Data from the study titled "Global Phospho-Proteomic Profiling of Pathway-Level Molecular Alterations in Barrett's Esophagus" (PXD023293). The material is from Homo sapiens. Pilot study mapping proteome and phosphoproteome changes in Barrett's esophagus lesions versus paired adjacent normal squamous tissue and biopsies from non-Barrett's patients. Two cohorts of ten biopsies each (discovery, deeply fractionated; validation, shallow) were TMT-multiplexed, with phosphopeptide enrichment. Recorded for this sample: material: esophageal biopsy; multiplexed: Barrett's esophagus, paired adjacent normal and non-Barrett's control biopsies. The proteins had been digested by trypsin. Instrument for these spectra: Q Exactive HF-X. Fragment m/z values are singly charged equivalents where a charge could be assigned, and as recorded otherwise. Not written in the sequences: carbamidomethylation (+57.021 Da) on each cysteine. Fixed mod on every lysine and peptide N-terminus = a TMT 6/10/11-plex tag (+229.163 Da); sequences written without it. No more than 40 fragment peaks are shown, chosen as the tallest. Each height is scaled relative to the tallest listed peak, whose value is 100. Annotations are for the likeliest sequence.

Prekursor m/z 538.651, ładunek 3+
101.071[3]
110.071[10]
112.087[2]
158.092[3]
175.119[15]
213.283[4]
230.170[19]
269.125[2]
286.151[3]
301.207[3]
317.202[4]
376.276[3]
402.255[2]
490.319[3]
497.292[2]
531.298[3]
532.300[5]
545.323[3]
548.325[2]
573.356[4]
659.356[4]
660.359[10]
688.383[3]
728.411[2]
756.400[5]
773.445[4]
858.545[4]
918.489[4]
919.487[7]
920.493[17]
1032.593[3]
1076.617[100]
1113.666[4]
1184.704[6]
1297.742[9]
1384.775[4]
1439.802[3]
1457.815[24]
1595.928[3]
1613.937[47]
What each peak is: y1 +R at 175.119, y8 at 756.400, y11 +PSK at 1297.742, b1 +S at 317.202, b4 +PSK at 858.545, b7 +PAS at 1113.666, b8 +A at 1184.704, y1-NH3 at 158.092, precursor at 1613.937, imm R-NH3 at 112.087, whole tag at 230.170
Best match: SPSKPASAPASR (prob. 99%)
Elemental formula: C64[13C]8H122N18[15N]2O21 | Share of listed intensity explained: 33% | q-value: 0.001 | Protein's organism: Homo sapiens | Peptide ends: one end was not made by the enzyme